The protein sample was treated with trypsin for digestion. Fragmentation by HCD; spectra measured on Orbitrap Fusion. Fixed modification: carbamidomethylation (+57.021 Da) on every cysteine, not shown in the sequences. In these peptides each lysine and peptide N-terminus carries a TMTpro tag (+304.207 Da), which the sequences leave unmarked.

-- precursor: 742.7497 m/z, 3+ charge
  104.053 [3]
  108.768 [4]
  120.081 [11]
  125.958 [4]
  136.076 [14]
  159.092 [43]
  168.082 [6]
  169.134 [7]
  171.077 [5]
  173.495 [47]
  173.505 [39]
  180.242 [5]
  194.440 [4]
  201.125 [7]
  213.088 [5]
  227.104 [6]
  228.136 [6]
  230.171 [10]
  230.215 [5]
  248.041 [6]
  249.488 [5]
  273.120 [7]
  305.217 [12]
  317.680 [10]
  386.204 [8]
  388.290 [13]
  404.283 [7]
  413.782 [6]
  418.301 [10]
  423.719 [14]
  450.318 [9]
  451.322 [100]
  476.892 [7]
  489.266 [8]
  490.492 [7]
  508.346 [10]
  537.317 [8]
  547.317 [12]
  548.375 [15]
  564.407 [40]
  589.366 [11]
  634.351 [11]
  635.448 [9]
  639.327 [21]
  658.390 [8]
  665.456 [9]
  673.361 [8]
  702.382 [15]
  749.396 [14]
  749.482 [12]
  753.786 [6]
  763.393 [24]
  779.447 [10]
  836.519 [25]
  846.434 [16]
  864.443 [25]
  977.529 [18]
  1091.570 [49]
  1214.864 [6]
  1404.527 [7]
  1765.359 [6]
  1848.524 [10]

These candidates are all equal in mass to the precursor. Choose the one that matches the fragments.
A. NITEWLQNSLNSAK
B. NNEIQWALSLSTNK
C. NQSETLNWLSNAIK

C; NQSETLNWLSNAIK. Compare the matched b and y ions: 2 for A, 1 for B and 11 for C.

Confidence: confident, 99%
Matched peaks: Imm-W (159.092) | internal-LS (201.125) | internal-LN (228.136) | internal-SNA (273.120) | cleaved tag (305.217) | internal-LSNA (386.204) | y1 (451.322) | b2 (547.317) | y2 (564.407) | b3 (634.351) | y3 (635.448) | y4 (749.482) | b4 (763.393) | y5 (836.519) | b5-H2O (846.434) | b5 (864.443) | b6 (977.529) | b7 (1091.570)